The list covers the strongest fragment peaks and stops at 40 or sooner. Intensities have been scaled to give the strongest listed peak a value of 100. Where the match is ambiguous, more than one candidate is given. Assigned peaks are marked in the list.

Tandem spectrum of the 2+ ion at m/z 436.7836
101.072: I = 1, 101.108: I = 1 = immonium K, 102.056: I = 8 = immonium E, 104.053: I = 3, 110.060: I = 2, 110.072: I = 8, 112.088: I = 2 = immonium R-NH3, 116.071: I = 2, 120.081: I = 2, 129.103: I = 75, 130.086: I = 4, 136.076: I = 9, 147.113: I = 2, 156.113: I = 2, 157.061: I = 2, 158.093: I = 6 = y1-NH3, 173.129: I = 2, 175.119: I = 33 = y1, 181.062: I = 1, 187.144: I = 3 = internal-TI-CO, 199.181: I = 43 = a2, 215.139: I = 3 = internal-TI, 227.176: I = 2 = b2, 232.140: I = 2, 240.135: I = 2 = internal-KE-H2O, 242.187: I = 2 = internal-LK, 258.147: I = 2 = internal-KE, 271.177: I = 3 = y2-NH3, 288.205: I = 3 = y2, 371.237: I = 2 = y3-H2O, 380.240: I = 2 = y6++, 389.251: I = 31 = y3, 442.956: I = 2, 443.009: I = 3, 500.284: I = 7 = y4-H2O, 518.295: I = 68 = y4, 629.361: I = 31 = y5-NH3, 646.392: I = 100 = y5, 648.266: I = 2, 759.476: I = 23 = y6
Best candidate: LLKETIR (99%)
Mods: none
Calculated monoisotopic mass: 871.5491 Da
Precursor error: +4.1 ppm
Bonds covered: 6 of 6
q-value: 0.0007
Order taken from the database: none

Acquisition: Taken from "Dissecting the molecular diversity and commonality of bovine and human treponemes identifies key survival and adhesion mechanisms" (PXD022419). Conditions of this sample: material: cell pellet. The proteins were cleaved with trypsin. Mass spectrometer: Q Exactive.